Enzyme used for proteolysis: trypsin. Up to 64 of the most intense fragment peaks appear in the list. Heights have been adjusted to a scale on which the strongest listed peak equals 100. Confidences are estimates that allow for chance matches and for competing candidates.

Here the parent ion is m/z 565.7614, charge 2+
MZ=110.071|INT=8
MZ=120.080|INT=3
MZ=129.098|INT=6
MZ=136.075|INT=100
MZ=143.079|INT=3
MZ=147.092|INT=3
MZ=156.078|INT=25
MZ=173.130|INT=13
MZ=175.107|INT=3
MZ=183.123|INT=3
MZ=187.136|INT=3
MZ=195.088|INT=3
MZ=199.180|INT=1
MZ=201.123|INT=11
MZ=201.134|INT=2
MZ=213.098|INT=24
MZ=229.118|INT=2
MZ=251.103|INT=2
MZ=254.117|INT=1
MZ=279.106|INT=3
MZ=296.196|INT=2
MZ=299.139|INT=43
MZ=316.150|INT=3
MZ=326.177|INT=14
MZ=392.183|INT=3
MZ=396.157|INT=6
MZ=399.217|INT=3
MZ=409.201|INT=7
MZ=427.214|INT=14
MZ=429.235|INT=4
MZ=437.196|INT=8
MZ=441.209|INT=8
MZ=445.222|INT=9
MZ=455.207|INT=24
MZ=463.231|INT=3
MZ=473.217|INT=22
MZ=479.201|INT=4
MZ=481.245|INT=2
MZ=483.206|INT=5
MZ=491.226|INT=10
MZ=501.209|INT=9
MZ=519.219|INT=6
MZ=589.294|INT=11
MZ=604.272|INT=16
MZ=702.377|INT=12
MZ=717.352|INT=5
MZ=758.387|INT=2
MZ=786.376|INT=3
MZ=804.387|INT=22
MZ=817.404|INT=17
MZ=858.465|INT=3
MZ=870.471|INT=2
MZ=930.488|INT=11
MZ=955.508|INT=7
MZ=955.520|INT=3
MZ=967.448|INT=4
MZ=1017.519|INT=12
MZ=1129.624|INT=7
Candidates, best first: {"YYSIYDLGH": "likely, 70%", "YYSIYDIGH": "unlikely, 30%"}
Leucine and isoleucine cannot be told apart here.
Observed mass: 1129.508 Da
Fragment annotation for the leading candidate: y1 +H = 156.08; y2 +G = 213.10; y3 +L = 326.18; y4 +D = 441.21; y5 +Y = 604.27; y6 +I = 717.35; y7 +S = 804.39; y8 +Y = 967.45; y2-H2O = 195.09; y7-H2O = 786.38; b3-H2O = 396.16; a2 = 299.14; int. SI-CO = 173.13; int. SI = 201.12; int. DL = 229.12; int. YS = 251.10; int. IYD = 392.18; Imm-H = 110.07; Imm-Y = 136.08